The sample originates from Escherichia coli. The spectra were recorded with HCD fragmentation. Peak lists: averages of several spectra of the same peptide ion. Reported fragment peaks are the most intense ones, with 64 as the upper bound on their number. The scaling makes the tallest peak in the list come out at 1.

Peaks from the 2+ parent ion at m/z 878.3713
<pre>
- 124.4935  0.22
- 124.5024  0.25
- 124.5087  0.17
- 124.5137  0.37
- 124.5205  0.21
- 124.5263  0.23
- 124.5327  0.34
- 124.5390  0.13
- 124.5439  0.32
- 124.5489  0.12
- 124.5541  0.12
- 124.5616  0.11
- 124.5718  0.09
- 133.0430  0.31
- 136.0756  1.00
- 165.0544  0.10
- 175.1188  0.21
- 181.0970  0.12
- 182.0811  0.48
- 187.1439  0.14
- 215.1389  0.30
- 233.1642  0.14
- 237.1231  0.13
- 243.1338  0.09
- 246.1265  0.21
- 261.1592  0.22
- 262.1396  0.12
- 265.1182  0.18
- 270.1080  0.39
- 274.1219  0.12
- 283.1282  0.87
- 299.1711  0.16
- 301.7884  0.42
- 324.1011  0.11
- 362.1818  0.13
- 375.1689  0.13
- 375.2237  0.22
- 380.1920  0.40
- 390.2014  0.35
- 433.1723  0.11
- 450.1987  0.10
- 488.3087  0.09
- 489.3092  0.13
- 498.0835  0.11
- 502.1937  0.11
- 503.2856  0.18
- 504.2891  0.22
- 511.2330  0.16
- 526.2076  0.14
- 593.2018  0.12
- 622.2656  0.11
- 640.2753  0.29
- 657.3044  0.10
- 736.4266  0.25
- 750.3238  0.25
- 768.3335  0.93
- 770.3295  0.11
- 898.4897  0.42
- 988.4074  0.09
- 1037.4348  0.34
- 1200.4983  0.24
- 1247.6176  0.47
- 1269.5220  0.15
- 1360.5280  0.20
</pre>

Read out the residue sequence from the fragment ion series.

Precursor neutral mass is 1754.728 Da (m/z 878.3713, charge state 2+).

y ladder (C-terminus first), start = water + proton (19.018):
y1 182.0811: +163.0633 = Y
y2 283.1282: +101.0471 = T
y ion 988.4074: +705.2792 = an unassigned stretch
From: last y ion; to: whole peptide (MH+); difference: 767.33 = an unassigned stretch

b ions, from the N-terminus, starting at a proton (1.007):
b2 243.1338: +242.1265 = tentatively E + L/I, or K + N, order unknown
b3 380.1920: +137.0582 = H
b4 511.2330: +131.0410 = M
b5 640.2753: +129.0423 = E
b6 768.3335: +128.0582 = Q
b ion 1037.4348: +269.1013 = an unassigned stretch
b ion 1200.4983: +163.0635 = Y
b ion 1360.5280: +160.0297 = tentatively C + G, order unknown
Whole peptide (MH+, less water) minus the last b ion: 377.20 = an unassigned stretch

Given the precursor mass, the b ion at 1360.5280 and the y ion at 283.1282 break bonds that are 113.09 apart: L/I

Sequence with mass gaps: [gap 242.1265]HMEQ[gap 269.1013]Y[gap 160.0297]LTY. I and L are not distinguished.

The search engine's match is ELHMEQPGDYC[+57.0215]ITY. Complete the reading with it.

Gap 242.1265 -> EL (242.127)
Gap 269.1013 -> PGD (269.101)
Gap 160.0297 -> C[+57.0215] (160.031)
Whole peptide: calculated 1754.728 Da, measured 1754.728.

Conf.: 99%
Fragment assignments: y1 = 182.0811; y2 = 283.1282; y8 = 988.4074; b2 = 243.1338; b3 = 380.1920; b4 = 511.2330; b5 = 640.2753; b6 = 768.3335; b9 = 1037.4348; b10 = 1200.4983; b11 = 1360.5280; y2-H2O = 265.1182; b3-H2O = 362.1818; b5-H2O = 622.2656; b6-H2O = 750.3238; a2 = 215.1389; internal C[+57.0215]I-CO = 246.1265; internal PGD = 270.1080; internal C[+57.0215]I = 274.1219; internal YC[+57.0215] = 324.1011; internal C[+57.0215]IT = 375.1689; internal PGDY = 433.1723; internal HMEQ = 526.2076; internal PGDYC[+57.0215] = 593.2018; Imm-C(cam) = 133.0430; Imm-Y = 136.0756